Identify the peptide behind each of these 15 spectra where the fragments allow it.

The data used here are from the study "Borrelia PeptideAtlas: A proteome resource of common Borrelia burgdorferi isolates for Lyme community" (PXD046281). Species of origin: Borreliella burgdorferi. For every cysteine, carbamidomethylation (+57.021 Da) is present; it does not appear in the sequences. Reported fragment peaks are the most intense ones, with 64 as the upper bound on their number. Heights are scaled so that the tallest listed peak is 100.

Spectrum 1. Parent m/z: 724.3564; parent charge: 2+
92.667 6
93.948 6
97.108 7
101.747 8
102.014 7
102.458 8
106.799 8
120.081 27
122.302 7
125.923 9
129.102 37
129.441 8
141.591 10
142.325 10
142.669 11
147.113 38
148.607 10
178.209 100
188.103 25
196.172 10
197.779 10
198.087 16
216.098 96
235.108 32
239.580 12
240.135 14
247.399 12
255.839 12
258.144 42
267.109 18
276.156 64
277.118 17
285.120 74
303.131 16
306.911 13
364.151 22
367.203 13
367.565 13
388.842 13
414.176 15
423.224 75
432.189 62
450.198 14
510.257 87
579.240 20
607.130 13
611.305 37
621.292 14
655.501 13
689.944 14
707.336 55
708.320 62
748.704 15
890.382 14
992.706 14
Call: unknown
Neutral mass: 1446.698 Da

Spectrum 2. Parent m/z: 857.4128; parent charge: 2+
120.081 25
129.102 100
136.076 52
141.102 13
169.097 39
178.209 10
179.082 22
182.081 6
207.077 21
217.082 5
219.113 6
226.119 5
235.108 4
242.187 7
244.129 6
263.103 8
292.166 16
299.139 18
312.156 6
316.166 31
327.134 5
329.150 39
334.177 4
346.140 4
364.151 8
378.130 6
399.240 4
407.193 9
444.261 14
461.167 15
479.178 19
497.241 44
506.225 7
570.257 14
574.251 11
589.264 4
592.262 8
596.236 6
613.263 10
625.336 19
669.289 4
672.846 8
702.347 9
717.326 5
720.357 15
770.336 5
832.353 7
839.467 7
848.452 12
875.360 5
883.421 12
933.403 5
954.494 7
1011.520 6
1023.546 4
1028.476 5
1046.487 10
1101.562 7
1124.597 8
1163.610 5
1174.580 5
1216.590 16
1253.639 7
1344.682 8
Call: (+42.01)-YYKDFDTLKPAFY at M+1
How sure: 90%
Not ruled out: YYKDFDTLK(+42.01)PAFY at M+1 (confidence 5%)
Positional isomers that this scan does not fully resolve.
Modifications: acetylation on the N-terminus; Theoretical neutral mass: 1711.8134 Da; Bond coverage: 9 of 12; Neutral mass: 1712.811 Da (M+1 peak); Order not shown by the fragments: Y1-Y2, T7-L8, P10-A11
Peak identities for the first candidate:
| m/z | ion |
|---|---|
| 120.081 | immonium F |
| 136.076 | immonium Y |
| 182.081 | y1 |
| 316.166 | int. PAF |
| 329.150 | y2 |
| 346.140 | int. FDT-H2O |
| 364.151 | int. FDT |
| 378.130 | int. DFD |
| 407.193 | int. YKD |
| 444.261 | int. KPAF |
| 479.178 | int. DFDT |
| 497.241 | b3 |
| 506.225 | int. KDFD |
| 625.336 | y5 |
| 672.846 | y11²⁺ |
| 839.467 | y7 |
| 954.494 | y8 |
| 1101.562 | y9 |
| 1216.590 | b9 |
| 1344.682 | y11 |

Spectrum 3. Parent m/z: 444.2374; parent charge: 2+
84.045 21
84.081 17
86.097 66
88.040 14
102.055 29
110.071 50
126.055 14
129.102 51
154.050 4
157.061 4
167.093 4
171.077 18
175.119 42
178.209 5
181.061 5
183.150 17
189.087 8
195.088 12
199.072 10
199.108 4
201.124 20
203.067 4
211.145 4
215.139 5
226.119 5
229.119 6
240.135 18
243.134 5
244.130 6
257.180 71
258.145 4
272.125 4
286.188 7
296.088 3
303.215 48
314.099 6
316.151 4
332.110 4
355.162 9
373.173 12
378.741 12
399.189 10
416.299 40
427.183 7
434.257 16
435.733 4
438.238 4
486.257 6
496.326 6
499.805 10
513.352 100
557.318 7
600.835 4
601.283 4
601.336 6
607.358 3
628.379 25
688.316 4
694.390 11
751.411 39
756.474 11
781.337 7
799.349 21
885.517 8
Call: unassigned
Neutral mass: 886.460 Da

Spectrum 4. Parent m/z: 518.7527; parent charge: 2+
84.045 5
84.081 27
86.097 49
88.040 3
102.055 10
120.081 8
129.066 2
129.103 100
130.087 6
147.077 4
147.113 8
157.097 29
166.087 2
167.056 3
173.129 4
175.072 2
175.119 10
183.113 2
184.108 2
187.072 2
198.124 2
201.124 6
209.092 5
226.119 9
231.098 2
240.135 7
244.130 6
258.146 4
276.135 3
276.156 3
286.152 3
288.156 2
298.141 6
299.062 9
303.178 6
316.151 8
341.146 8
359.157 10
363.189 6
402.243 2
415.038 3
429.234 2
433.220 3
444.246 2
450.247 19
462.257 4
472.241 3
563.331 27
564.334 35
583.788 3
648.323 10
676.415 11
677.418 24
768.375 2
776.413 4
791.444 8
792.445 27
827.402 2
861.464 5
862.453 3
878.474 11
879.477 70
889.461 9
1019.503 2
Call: KN(+0.98)N(+0.98)IFDQR
How sure: 50%
Not ruled out: KN(+0.98)N(+0.98)IDFQR (confidence 40%)
These differ by one swap of neighbours.
Neutral mass: 1035.491 Da
Peak identities for the first candidate:
| m/z | ion |
|---|---|
| 84.045 | immonium Q-NH3 |
| 84.081 | immonium K-NH3 |
| 86.097 | immonium L/I |
| 88.040 | immonium D |
| 120.081 | immonium F |
| 175.119 | y1 |
| 226.119 | b2-H2O |
| 244.130 | b2 |
| 286.152 | y2-NH3 |
| 303.178 | y2 |
| 341.146 | b3-H2O |
| 359.157 | b3 |
| 444.246 | a4 |
| 472.241 | b4 |

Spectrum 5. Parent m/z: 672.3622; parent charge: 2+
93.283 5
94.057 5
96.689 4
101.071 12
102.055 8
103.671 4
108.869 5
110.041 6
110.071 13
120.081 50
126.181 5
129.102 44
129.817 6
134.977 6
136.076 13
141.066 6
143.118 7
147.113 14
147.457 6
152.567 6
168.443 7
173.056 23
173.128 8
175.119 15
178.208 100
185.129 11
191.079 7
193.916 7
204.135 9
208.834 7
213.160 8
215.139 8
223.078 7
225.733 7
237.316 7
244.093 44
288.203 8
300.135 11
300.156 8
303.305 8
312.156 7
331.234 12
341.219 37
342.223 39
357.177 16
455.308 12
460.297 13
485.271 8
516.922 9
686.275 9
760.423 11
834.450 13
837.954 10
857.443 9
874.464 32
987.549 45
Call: QN(+0.98)ILEKELNNK
How sure: 95%
Modifications: deamidation on N2; Theoretical neutral mass: 1342.7092 Da; Bond coverage: 5 of 10; Neutral mass: 1342.710 Da; Order not shown by the fragments: Q1-N2, E5-L8
Peak identities:
| m/z | ion |
|---|---|
| 101.071 | a1 |
| 102.055 | immonium E |
| 129.102 | y1-H2O |
| 147.113 | y1 |
| 244.093 | b2 |
| 357.177 | b3 |
| 485.271 | b8²⁺ |
| 857.443 | y7-NH3 |
| 874.464 | y7 |
| 987.549 | y8 |

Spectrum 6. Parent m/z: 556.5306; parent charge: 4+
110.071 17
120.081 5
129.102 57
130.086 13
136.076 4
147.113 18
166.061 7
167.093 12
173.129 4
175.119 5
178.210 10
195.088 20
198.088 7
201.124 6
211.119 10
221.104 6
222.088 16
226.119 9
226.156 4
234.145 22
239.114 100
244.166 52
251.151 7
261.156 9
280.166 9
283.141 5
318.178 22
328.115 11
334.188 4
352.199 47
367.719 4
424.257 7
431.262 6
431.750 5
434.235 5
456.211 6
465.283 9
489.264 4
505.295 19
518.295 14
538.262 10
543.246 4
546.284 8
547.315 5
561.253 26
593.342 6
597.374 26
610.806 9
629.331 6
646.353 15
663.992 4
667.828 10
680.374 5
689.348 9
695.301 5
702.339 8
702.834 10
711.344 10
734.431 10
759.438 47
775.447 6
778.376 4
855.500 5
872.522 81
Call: RVLLDHQN(+0.98)NENSIKPDDSK
How sure: 75%
Not ruled out: RVLLDHQNN(+0.98)ENSIKPDDSK (confidence 20%)
Positional isomers that this scan does not fully resolve.
Neutral mass: 2222.093 Da
Peak identities for the first candidate:
| m/z | ion |
|---|---|
| 110.071 | immonium H |
| 120.081 | b2-NH3²⁺ |
| 129.102 | y1-H2O |
| 130.086 | y1-NH3 |
| 147.113 | y1 |
| 234.145 | y2 |
| 328.115 | int. PDD |
| 367.719 | b6²⁺ |
| 431.750 | b7²⁺ |
| 456.211 | int. KPDD |
| 489.264 | b8²⁺ |
| 543.246 | y5-H2O |
| 546.284 | b9²⁺ |
| 561.253 | y5 |
| 597.374 | b5 |
| 610.806 | b10²⁺ |
| 663.992 | b17³⁺ |
| 667.828 | b11²⁺ |
| 689.348 | y6 |
| 702.339 | b12-H2O²⁺ |
| 702.834 | b12-NH3²⁺ |
| 711.344 | b12²⁺ |
| 734.431 | b6 |

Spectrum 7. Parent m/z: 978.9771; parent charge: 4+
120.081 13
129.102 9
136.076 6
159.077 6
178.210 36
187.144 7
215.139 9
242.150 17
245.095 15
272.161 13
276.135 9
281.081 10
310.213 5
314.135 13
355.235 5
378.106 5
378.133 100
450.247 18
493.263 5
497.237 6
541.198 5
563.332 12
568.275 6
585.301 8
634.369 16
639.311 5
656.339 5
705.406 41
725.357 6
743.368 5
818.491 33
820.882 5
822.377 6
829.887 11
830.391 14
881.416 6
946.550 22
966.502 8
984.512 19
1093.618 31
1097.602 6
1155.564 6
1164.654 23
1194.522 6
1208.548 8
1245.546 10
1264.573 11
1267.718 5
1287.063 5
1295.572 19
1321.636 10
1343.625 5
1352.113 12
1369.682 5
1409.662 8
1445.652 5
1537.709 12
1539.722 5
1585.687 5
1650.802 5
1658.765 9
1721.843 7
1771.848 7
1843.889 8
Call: unassigned
Neutral mass: 3911.879 Da

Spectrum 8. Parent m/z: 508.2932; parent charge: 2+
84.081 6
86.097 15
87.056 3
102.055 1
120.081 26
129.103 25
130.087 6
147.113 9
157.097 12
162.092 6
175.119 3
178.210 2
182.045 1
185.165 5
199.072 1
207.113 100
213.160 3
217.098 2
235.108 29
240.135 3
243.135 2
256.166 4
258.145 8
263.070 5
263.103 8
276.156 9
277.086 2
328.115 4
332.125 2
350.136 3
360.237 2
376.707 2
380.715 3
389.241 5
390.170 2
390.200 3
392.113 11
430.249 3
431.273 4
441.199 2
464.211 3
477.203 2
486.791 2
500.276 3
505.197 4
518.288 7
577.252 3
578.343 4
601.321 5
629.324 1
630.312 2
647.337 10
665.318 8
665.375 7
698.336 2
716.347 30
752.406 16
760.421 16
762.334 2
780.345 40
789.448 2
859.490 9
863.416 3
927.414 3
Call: (+42.01)-ILVEKNEK at M+1
How sure: 80%
Not ruled out: (+42.01)-IVLEKNEK at M+1 (confidence 5%)
These differ by one swap of neighbours.
Neutral mass: 1014.572 Da (M+1 peak)
Peak identities for the first candidate:
| m/z | ion |
|---|---|
| 84.081 | immonium K-NH3 |
| 86.097 | immonium L/I |
| 87.056 | immonium N |
| 102.055 | immonium E |
| 129.103 | y1-H2O |
| 130.087 | y1-NH3 |
| 147.113 | y1 |
| 258.145 | y2-H2O |
| 276.156 | y2 |
| 390.200 | y3 |
| 430.249 | y7²⁺ |
| 500.276 | y4-H2O |
| 629.324 | y5-H2O |
| 630.312 | y5-NH3 |
| 647.337 | y5 |
| 859.490 | y7 |

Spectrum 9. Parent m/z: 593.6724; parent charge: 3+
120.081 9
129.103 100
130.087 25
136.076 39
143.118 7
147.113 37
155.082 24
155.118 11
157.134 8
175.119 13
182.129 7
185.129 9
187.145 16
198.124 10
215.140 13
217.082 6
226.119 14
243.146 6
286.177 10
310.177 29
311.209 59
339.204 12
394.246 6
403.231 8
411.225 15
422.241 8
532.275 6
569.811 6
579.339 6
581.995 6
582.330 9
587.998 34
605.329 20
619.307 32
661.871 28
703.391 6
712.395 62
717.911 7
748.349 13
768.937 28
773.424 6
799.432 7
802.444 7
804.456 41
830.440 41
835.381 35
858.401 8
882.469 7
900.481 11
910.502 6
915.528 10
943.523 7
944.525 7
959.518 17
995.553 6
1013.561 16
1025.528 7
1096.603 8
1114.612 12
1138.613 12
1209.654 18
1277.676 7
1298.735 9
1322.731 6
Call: not identified
Neutral mass: 1777.995 Da

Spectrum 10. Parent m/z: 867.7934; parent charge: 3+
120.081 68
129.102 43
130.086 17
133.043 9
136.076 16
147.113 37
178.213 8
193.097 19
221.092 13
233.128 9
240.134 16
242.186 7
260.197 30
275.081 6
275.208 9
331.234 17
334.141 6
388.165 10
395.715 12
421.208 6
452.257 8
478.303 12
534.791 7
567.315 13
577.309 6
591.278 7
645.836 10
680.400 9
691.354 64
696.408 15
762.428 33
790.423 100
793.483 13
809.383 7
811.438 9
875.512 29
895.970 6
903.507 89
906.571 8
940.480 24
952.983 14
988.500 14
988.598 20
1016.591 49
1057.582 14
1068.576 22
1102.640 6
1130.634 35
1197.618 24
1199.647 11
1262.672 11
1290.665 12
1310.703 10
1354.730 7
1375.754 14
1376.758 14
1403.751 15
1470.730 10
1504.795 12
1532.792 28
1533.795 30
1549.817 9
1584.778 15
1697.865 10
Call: RFVSSNVILNCLEKEDAFFALK at M+1
How sure: 99%
Modifications: only the fixed ones; Theoretical neutral mass: 2599.3468 Da; Bond coverage: 17 of 21; Neutral mass: 2600.358 Da (M+1 peak); Order not shown by the fragments: R1-S5
Peak identities:
| m/z | ion |
|---|---|
| 120.081 | immonium F |
| 129.102 | y1-H2O |
| 130.086 | y1-NH3 |
| 133.043 | immonium C(cam) |
| 147.113 | y1 |
| 242.186 | y2-H2O |
| 260.197 | y2 |
| 275.081 | int. NC |
| 331.234 | y3 |
| 334.141 | int. DAF |
| 388.165 | int. LNC |
| 395.715 | b7²⁺ |
| 421.208 | int. FVSS |
| 452.257 | b8²⁺ |
| 478.303 | y4 |
| 534.791 | y9²⁺ |
| 577.309 | b5 |
| 645.836 | b11²⁺ |
| 691.354 | b6 |
| 696.408 | y6 |
| 762.428 | a7 |
| 790.423 | b7 |
| 811.438 | y7 |
| 875.512 | a8 |
| 903.507 | b8 |
| 940.480 | y8 |
| 952.983 | b16²⁺ |
| 988.500 | b17²⁺ |
| 988.598 | a9 |
| 1016.591 | b9 |
| 1068.576 | y9 |
| 1102.640 | a10 |
| 1130.634 | b10 |
| 1197.618 | y10 |
| 1262.672 | a11 |
| 1290.665 | b11 |
| 1310.703 | y11 |
| 1375.754 | a12 |
| 1376.758 | a12+i |
| 1403.751 | b12 |
| 1470.730 | y12 |
| 1504.795 | a13 |
| 1532.792 | b13 |
| 1533.795 | b13+i |
| 1584.778 | y13 |
| 1697.865 | y14 |

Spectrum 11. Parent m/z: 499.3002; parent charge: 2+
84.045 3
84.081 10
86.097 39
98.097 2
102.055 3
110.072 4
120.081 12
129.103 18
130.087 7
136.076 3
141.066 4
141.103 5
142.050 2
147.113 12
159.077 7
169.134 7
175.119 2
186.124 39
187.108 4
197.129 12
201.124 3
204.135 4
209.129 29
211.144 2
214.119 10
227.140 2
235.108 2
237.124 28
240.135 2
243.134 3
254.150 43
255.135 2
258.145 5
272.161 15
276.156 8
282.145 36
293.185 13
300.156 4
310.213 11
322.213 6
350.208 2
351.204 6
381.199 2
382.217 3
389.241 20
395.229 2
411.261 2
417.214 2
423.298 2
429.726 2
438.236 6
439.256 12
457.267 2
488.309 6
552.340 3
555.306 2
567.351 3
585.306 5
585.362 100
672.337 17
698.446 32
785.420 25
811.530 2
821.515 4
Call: none found
Neutral mass: 996.586 Da

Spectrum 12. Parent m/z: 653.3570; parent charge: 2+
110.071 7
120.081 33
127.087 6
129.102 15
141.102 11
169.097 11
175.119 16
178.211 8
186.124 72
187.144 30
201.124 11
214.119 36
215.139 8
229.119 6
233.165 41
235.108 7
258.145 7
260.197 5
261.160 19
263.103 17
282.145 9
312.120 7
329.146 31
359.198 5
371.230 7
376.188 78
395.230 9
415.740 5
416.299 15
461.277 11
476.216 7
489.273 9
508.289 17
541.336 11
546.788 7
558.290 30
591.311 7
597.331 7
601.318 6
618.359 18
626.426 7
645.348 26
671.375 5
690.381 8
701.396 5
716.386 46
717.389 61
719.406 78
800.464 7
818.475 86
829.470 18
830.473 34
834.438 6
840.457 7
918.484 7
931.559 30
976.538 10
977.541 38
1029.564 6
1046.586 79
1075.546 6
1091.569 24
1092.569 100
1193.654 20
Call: unassigned
Neutral mass: 1304.699 Da

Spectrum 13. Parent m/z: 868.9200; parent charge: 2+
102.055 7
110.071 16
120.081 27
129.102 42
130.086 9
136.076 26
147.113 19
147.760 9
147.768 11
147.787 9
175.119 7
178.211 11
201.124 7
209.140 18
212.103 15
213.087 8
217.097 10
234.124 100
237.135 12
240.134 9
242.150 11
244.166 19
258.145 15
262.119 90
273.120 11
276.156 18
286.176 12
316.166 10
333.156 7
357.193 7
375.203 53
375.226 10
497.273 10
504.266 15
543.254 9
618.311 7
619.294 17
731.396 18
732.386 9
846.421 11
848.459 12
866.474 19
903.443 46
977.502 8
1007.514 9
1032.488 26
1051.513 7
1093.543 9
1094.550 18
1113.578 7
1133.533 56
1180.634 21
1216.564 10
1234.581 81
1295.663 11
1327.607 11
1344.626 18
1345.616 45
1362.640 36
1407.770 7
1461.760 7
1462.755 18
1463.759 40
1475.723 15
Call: NFIQTTEGNLN(+0.98)EVEK
How sure: 50%
Not ruled out: NFIQTTEGN(+0.98)LNEVEK (confidence 50%)
Positional isomers that this scan does not fully resolve.
Neutral mass: 1735.825 Da
Peak identities for the first candidate:
| m/z | ion |
|---|---|
| 102.055 | immonium E |
| 120.081 | immonium F |
| 129.102 | y1-H2O |
| 130.086 | y1-NH3 |
| 147.113 | y1 |
| 234.124 | a2 |
| 242.150 | int. IQ |
| 258.145 | y2-H2O |
| 262.119 | b2 |
| 276.156 | y2 |
| 357.193 | b3-H2O |
| 375.203 | b3 |
| 375.226 | y3 |
| 504.266 | y4 |
| 619.294 | y5 |
| 732.386 | y6 |
| 846.421 | y7 |
| 903.443 | y8 |
| 1032.488 | y9 |
| 1133.533 | y10 |
| 1234.581 | y11 |
| 1475.723 | y13 |

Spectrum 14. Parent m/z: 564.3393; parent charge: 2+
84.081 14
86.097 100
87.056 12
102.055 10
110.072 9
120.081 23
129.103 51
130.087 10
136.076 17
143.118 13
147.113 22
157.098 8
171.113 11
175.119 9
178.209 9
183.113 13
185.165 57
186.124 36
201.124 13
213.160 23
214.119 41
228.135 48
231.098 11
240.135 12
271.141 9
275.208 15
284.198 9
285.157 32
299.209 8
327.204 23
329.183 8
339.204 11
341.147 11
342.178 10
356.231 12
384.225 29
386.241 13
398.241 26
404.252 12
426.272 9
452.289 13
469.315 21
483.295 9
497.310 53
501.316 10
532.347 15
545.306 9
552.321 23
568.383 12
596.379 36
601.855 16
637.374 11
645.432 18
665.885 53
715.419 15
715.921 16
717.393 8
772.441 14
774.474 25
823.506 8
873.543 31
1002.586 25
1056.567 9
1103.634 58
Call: (+42.01)-KNVLINGTVK
How sure: 90%
Modifications: acetylation on the N-terminus; Theoretical neutral mass: 1126.6710 Da; Bond coverage: 6 of 9; Neutral mass: 1126.664 Da; Order not shown by the fragments: I5-N6, G7-V9
Peak identities:
| m/z | ion |
|---|---|
| 84.081 | immonium K-NH3 |
| 86.097 | immonium L/I |
| 87.056 | immonium N |
| 129.103 | y1-H2O |
| 130.087 | y1-NH3 |
| 143.118 | a1 |
| 147.113 | y1 |
| 171.113 | b1 |
| 285.157 | b2 |
| 327.204 | int. NVL |
| 356.231 | a3 |
| 384.225 | b3 |
| 386.241 | y4-H2O |
| 398.241 | int. LING |
| 404.252 | y4 |
| 469.315 | a4 |
| 497.310 | b4 |

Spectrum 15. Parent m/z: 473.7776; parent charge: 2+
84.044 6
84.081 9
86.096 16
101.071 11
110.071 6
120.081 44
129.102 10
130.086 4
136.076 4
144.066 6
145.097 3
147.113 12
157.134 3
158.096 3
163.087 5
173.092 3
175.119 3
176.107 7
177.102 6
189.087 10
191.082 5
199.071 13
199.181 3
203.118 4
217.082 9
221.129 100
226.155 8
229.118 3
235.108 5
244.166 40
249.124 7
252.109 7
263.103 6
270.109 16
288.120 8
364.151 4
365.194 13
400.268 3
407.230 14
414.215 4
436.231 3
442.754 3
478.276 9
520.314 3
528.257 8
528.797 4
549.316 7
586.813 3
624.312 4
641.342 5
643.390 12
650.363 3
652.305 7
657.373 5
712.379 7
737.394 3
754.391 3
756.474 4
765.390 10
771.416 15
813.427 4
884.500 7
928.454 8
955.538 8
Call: (+42.01)-FLKN(+0.98)RPK at M+1
How sure: 90%
Modifications: acetylation on the N-terminus and deamidation on N4; Theoretical neutral mass: 944.5444 Da; Bond coverage: 5 of 6; Neutral mass: 945.541 Da (M+1 peak); Order not shown by the fragments: K3-N4
Peak identities:
| m/z | ion |
|---|---|
| 84.081 | immonium K-NH3 |
| 86.096 | immonium L/I |
| 120.081 | immonium F |
| 129.102 | y1-H2O |
| 130.086 | y1-NH3 |
| 147.113 | y1 |
| 226.155 | y2-H2O |
| 244.166 | y2 |
| 400.268 | y3 |
| 643.390 | y5 |
| 756.474 | y6 |